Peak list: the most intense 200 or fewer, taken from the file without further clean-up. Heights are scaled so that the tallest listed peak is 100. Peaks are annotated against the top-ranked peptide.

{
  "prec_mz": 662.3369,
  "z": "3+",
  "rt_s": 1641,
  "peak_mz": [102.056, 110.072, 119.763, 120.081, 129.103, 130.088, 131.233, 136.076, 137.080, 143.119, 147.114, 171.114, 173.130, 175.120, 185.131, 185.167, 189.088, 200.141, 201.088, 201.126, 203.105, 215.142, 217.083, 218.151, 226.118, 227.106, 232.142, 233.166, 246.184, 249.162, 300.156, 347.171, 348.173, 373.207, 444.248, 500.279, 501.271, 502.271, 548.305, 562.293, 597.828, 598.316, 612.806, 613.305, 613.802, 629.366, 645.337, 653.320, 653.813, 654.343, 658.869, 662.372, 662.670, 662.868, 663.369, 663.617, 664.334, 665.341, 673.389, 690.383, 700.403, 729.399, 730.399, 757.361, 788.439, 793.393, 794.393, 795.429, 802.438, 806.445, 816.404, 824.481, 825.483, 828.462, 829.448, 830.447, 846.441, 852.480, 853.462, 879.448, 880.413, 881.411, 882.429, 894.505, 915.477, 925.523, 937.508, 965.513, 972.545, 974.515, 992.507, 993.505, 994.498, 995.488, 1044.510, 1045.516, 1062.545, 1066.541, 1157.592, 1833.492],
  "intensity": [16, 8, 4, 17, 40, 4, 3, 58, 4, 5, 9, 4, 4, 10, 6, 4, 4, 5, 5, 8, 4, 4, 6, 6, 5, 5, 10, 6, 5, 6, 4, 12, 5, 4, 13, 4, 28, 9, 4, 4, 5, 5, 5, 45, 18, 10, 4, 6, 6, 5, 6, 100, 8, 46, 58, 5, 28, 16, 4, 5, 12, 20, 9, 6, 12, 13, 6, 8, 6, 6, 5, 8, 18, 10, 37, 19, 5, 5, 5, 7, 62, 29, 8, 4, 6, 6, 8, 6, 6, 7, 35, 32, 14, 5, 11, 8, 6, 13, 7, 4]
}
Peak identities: 147.11 -> y1+ +K, 218.15 -> y2+ +A, 444.25 -> y4+ +PE, 501.27 -> y5+ +G, 664.33 -> y6+ +Y, 880.41 -> y8+ +SE, 629.37 -> b6+, 700.40 -> b7+ +A, 829.45 -> b8+ +E, 992.51 -> b9+ +Y, 129.10 -> y1-H2O+, 130.09 -> y1-NH3+, 200.14 -> y2-H2O+, 201.13 -> y2-NH3+, 102.06 -> E immonium, 136.08 -> Y immonium, 137.08 -> Y immonium M+1, 502.27 -> y5+ M+1, 665.34 -> y6+ M+1, 830.45 -> b8+ M+1, 881.41 -> y8+ M+1, 993.51 -> b9+ M+1
Candidate: KTTQGLAEYISEYGPEAK - 99%
Elemental formula: C88H137N21O31; Theoretical neutral mass: 1983.9789 Da; Mass error: +5.0 ppm; Bond coverage: 10 of 17; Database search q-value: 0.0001; Protein: Phosphoglucomutase (DEACI_2489, A0A8S0X5N7); Taxon: Acididesulfobacillus acetoxydans; Observed mass: 1983.989 Da; Order taken from the database: K1-L6, S11-E12, P15-E16

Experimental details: The analysed material came from Acididesulfobacillus acetoxydans. Sample conditions: strain: DSM 29876; material: cells; medium: anoxic basal medium with glycerol and yeast extract; time: mid-exponential phase; treatment: nitrate as electron acceptor (20 mM nitrate). The protease here was trypsin. Which instrument and fragmentation? Orbitrap Exploris 480 and HCD.